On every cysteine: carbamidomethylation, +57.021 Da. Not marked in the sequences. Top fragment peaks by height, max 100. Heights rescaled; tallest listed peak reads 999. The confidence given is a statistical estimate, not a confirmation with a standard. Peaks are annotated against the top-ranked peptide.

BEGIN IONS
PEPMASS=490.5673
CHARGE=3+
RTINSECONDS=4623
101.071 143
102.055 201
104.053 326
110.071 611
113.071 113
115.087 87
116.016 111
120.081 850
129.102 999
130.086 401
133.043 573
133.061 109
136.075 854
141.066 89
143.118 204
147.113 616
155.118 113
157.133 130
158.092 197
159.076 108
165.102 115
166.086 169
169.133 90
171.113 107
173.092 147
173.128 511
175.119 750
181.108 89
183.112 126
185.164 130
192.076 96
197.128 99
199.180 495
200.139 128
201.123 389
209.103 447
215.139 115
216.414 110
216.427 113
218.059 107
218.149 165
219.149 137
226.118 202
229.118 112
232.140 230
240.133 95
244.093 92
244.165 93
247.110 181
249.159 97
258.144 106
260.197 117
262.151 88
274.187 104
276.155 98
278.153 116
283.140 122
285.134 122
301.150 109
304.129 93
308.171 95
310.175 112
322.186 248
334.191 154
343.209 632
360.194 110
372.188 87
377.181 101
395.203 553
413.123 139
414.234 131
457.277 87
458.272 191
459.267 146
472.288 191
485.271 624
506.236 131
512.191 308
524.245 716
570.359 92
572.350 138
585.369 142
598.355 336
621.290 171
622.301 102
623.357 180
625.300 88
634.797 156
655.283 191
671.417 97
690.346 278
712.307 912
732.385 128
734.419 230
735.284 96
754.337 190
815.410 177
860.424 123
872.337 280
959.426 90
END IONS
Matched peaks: y_6+ 712.307, imm Y 136.075, y_1+ 175.119, y_4+ 524.245, b_5+ 485.271, imm C(cam) 133.043, y_3+ 395.203, b_6+ 598.355, imm M 104.053, y_7+ 872.337, y_2+ 232.140, imm E 102.055, y_1-NH3+ 158.092, y_5+ 655.283, b_8+ 815.410, b_4+ 414.234, y_4-H2O+ 506.236, b_3-H2O+ 283.140, b_3+ 301.150, a_6+ 570.359, a_5+ 457.277
Proposed peptide: KGDIALCGMEYGR
P(correct): 99%
Elemental formula: C61H100N18O20S2; Precursor mass error: -0.1 ppm; Share of listed intensity explained: 34%; Bonds covered: 10 of 12; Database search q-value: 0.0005; Residues whose order the peaks leave open: K1-D3

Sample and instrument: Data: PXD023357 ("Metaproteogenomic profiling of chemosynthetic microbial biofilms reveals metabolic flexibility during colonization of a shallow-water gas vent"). The sample: organism: microbial mat metagenome (Epsilon- and Gammaproteobacteria); material: filamentous microbial biofilm; setting: shallow-water marine gas vent, about 3 m depth; extract: total protein, Laemmli buffer and urea, in-gel trypsin digest; method: label-free nanoLC-MS/MS, C18, Q Exactive HF, data-dependent acquisition. The digestion used trypsin.